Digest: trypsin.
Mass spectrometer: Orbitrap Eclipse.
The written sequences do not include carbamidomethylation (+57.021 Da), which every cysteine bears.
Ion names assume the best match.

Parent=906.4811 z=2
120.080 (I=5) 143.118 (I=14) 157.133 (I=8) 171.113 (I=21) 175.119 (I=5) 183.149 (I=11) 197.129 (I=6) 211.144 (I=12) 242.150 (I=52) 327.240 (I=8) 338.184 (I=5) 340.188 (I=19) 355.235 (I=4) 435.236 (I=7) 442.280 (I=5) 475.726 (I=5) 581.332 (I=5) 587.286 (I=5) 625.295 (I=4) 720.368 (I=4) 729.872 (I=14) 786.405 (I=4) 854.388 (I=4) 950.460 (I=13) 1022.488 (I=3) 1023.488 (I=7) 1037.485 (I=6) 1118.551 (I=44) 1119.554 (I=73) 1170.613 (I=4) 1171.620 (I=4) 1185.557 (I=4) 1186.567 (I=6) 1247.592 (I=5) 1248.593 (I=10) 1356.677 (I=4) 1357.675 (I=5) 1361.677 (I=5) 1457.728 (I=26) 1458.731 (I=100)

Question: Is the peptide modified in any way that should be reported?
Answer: No reportable modification.

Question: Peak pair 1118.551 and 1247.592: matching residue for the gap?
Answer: Between the peaks lies a gap of 129.041, matching glutamate (E), for which the residue mass is 129.043.

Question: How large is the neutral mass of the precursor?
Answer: Multiplying (m/z − 1.00728) by 2 gives a neutral mass of 1810.948 Da.

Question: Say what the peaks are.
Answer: 242.150 b3, 1118.551 y10, 1457.728 y13, 171.113 b2, 340.188 internal PLE, 143.118 a2, 950.460 y8, 327.240 a4, 1247.592 y11, 338.184 y2, 175.119 y1, 720.368 y13-18^2, 625.295 y5, 355.235 b4

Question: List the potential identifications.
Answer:
#1 AVAIPLEPAPVESAEYR [confident]

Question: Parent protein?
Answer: Omega-6 fatty acid desaturase (KIW84_040250, A0A9D4X867, Pisum sativum), residues 167 to 183.

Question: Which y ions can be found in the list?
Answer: y1, y2, y5, y8, y10, y11 and y13.